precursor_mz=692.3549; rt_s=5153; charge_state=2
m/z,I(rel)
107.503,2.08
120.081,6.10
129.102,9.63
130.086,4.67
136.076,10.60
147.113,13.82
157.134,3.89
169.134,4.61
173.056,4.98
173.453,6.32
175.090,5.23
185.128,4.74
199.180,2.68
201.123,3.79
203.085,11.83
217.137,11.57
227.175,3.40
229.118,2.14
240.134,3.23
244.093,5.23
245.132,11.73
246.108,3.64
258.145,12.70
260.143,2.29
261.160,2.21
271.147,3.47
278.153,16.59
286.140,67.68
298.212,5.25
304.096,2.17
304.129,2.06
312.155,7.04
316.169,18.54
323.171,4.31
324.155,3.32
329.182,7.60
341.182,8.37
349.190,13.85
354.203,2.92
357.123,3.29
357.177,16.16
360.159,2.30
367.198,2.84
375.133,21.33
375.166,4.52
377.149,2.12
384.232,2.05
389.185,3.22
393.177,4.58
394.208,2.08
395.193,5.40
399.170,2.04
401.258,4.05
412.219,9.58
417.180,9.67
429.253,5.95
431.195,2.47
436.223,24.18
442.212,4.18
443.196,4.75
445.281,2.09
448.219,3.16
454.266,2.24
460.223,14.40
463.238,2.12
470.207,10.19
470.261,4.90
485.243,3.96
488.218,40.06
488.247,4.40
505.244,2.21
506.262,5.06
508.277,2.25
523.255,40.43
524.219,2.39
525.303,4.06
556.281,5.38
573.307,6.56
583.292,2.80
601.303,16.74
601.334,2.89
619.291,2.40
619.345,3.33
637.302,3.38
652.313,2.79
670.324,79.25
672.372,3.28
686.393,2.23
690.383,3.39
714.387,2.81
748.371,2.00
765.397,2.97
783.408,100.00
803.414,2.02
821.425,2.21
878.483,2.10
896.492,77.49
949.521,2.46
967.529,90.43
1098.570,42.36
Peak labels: 147.113 = y1 | 278.153 = y2 | 349.190 = y3 | 436.223 = y4 | 523.255 = y5 | 670.324 = y6 | 783.408 = y7 | 896.492 = y8 | 967.529 = y9 | 1098.570 = y10 | 173.056 = b2 | 286.140 = b3 | 417.180 = b4 | 488.218 = b5 | 601.303 = b6 | 714.387 = b7 | 129.102 = y1-H2O | 130.086 = y1-NH3 | 260.143 = y2-H2O | 505.244 = y5-H2O | 652.313 = y6-H2O | 765.397 = y7-H2O | 878.483 = y8-H2O | 949.521 = y9-H2O | 399.170 = b4-H2O | 470.207 = b5-H2O | 583.292 = b6-H2O | 258.145 = a3 | 389.185 = a4 | 460.223 = a5 | 573.307 = a6 | 686.393 = a7 | 157.134 = int AI-CO | 175.090 = int MA-CO | 185.128 = int AI | 199.180 = int IL-CO | 201.123 = int DI-CO | 203.085 = int MA | 217.137 = int IM-CO | 227.175 = int IL | 229.118 = int DI | 245.132 = int IM | 246.108 = int SSA | 261.160 = int LF | 298.212 = int AIL | 316.169 = int IMA | 360.159 = int DIM | 377.149 = int SSAM | 393.177 = int FSSA | 429.253 = int IMAI | 431.195 = int DIMA | 445.281 = int AILF | 120.081 = F immonium
Top candidate: GDIMAILFSSAMK (99%)
PTMs: none
Precursor error: +1.0 ppm
Source protein: Phosphomannomutase / phosphoglucomutase (SMUL_2488, A0AA86DYX0)
Taxon: Sulfurospirillum multivorans
Measured neutral mass: 1382.695 Da
Stretches of unproven order: G1-D2

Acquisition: The study covers Sulfurospirillum multivorans and Sulfurospirillum cavolei NBRC 109482. Peptides were generated by digestion with trypsin. Acquired on Orbitrap Fusion with HCD.